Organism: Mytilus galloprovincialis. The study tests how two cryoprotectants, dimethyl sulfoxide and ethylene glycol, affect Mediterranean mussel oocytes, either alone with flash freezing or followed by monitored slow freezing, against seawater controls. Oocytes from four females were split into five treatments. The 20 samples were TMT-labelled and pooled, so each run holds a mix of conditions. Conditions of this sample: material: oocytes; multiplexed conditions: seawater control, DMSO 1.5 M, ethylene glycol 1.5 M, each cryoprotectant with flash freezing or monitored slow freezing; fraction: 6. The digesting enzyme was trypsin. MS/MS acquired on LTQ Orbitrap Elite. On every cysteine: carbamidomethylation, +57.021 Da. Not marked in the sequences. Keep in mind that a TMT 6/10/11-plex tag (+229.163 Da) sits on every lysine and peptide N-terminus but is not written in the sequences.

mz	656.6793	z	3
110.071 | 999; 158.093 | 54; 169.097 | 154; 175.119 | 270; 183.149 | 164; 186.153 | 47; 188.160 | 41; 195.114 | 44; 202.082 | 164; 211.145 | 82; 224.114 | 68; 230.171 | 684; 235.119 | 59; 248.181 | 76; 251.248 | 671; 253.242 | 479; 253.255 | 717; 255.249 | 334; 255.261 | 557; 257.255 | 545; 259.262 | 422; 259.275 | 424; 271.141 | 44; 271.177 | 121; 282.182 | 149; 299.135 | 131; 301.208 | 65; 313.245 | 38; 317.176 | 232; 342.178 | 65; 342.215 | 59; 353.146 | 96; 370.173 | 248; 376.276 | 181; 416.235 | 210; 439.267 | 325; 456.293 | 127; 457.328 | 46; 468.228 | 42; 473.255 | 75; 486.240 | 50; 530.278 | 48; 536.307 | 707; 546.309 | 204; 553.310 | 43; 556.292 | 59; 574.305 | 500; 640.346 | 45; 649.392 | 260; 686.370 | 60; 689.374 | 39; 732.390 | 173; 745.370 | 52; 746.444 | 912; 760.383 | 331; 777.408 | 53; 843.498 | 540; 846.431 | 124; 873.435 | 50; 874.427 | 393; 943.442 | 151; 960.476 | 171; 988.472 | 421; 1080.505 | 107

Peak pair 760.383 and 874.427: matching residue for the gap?
The interval measures 114.044 and matches asparagine (N), residue mass 114.043.

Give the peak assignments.
110.07 immonium H, 230.17 tag ion, 301.21 b1+, 376.28 y1+, 416.24 b2+, 468.23 internal-PPIC, 473.26 b3+, 536.31 y2+, 546.31 a4+, 556.29 b4-H2O+, 574.31 b4+, 649.39 y3+, 732.39 a5+, 746.44 y4+, 760.38 b5+, 843.50 y5+, 846.43 a6+, 874.43 b6+, 960.48 a7+, 988.47 b7+

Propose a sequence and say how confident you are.
ADGTWNNHPPICK
Conf.: confident
Alternatives: -